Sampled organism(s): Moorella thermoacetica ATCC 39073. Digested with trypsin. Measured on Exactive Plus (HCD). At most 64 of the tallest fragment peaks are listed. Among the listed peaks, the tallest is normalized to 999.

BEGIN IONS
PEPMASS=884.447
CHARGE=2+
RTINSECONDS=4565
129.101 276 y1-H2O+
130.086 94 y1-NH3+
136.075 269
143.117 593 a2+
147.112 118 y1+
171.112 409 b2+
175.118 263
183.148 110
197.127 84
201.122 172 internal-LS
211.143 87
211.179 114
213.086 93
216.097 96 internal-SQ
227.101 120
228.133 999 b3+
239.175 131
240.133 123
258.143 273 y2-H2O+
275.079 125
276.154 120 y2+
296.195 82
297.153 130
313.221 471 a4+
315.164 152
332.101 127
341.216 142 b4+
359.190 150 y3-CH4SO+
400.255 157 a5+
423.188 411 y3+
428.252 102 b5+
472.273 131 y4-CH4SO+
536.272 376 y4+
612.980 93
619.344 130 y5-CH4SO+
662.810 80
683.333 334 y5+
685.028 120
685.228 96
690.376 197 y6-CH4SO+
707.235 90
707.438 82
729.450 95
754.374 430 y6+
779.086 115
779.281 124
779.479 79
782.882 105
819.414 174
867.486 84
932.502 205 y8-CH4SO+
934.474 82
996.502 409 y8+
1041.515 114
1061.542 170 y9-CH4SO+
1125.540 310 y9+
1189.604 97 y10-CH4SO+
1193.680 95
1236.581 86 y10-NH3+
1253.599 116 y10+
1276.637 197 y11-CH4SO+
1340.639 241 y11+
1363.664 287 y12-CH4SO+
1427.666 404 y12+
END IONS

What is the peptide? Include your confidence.
1. GLGLSSQELEAFLM(ox)EK (confidence 0.99)

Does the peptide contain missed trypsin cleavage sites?
Zero.

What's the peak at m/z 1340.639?
Ion y11+ is the peak at m/z 1340.639: the last 11 residues (SQELEAFLMEK), charge 1+.

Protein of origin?
Aminotransferase (Moth_1955, Q2RH36), residues 332 to 347; the same sequence is also encoded elsewhere (other genes: 2).

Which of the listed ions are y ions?
y1, y2, y3, y4, y5, y6, y8, y9, y10, y11 and y12.